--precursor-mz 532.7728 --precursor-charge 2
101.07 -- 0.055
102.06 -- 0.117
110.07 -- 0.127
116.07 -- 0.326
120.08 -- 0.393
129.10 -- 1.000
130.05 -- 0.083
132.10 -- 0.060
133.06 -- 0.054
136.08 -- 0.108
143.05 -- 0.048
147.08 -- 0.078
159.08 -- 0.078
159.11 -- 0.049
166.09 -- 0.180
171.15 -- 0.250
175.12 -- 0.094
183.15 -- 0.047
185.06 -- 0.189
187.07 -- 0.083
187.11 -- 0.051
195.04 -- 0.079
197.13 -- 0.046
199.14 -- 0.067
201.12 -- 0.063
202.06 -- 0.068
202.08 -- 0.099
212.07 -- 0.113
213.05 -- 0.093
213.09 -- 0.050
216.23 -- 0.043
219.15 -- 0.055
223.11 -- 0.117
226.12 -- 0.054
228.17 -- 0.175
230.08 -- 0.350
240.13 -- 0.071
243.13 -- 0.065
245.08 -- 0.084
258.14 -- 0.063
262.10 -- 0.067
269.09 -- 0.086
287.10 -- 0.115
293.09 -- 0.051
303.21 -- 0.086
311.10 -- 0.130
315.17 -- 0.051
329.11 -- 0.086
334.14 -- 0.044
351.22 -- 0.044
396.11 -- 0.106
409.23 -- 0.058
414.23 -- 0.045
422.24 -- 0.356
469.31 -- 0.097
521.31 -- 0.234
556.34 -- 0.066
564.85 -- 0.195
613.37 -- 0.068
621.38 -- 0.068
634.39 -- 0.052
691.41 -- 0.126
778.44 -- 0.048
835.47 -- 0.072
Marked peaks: imm F (120.08), y1 (166.09), a2 (202.08), b2-H2O (212.07), b2-NH3 (213.05), y2 (223.11), b2 (230.08), int SGL-H2O (240.13), int SGL (258.14), b3-H2O (269.09), b3 (287.10), int GSGL (315.17), y9-H2O++ (409.23), y4 (422.24), y5 (521.31), y6 (634.39), y7 (691.41), y8 (778.44), y9 (835.47)
ID: DNGSGLVKAGF, probability 0.99
Monoisotopic mass: 1063.5298 Da
Mass error: +1.1 ppm
Bonds covered: 8 of 10
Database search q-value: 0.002
Protein match: Skeletal muscle alpha-actin (Q6TKP3)
Precursor neutral mass: 1063.531 Da

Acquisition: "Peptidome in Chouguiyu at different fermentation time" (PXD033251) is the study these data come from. The material is from Siniperca chuatsi. The sample: material: fermented fish (Chouguiyu); treatment: spontaneous fermentation; time: 8 days fermentation; extract: peptide extract (0.01 M HCl, ethanol deproteinised). No enzymatic digestion preceded the measurement of these peptides. Recorded with HCD fragmentation (instrument: Q Exactive HF).